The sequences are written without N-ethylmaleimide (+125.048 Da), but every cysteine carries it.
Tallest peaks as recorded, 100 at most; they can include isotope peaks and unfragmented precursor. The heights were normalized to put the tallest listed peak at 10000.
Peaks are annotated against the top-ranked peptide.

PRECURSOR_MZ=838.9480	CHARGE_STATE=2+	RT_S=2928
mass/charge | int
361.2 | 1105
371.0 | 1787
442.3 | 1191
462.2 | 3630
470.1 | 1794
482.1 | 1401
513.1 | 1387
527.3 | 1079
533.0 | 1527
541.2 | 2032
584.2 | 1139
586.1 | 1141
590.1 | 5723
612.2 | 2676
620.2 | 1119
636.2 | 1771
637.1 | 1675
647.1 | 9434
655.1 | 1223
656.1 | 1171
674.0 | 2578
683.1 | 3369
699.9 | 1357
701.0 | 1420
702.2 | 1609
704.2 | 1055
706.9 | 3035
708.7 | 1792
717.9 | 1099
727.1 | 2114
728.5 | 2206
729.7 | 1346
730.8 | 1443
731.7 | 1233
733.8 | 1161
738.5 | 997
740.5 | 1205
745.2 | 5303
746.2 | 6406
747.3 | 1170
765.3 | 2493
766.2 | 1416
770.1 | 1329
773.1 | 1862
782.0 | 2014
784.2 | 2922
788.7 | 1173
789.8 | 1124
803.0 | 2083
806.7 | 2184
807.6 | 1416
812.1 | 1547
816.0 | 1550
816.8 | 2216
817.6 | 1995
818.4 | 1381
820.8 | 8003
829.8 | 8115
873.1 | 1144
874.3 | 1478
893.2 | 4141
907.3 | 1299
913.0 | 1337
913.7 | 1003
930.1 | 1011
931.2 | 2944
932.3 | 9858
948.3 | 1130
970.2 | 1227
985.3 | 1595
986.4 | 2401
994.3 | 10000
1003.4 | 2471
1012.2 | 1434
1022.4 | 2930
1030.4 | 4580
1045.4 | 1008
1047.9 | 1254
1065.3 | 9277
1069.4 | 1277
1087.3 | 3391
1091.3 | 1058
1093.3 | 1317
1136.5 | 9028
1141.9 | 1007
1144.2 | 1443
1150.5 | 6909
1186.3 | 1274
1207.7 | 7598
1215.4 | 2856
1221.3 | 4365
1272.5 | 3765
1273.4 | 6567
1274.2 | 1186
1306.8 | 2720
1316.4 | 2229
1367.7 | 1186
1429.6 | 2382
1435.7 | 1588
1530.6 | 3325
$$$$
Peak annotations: 994.3 y10; 647.1 y7; 1065.3 y11; 1136.5 y12; 829.8 precursor-18^2+; 1207.7 y13; 746.2 y8; 590.1 y6; 1030.4 b10; 893.2 y9; 462.2 y4; 1087.3 b11; 683.1 b7; 1530.6 b16; 931.2 b9; 784.2 b8; 1215.4 b13; 612.2 b6; 1429.6 b15; 1316.4 b14; 541.2 b5; 470.1 b4; 371.0 b3; 1435.7 y15; 533.0 y5; 1144.2 b12; 513.1 a5; 1069.4 b11-18; 655.1 a7; 747.3 y8 isotope; 584.2 a6; 361.2 y3
Potential peptides:
1. LQEVAAATM(ox)VGGATLTK (99%)
Theoretical neutral mass: 1675.8815 Da | Explained intensity: 47% | Backbone bonds with an ion: 15 of 16 | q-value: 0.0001 | Observed mass: 1675.881 Da

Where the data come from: The protease here was trypsin. Setup: Orbitrap Fusion Lumos, CID. Low-resolution MS/MS; allow 0.5 m/z on fragment masses.